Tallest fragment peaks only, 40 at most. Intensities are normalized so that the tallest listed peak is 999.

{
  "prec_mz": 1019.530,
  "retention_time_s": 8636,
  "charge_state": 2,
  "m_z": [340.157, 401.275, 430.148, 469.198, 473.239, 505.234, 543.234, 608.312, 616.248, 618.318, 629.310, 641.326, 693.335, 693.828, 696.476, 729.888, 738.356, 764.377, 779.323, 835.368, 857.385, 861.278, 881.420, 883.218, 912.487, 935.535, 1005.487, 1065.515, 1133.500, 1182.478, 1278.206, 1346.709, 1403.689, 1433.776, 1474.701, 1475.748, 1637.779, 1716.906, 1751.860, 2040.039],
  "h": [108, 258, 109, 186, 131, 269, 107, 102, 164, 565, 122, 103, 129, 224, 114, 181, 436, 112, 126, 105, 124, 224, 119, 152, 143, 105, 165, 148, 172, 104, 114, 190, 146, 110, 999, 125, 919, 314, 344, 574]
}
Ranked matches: none found
Observed mass: 2037.045 Da

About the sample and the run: Origin (species): Homo sapiens. Digestion protease: trypsin. The instrument used was timsTOF Pro 2.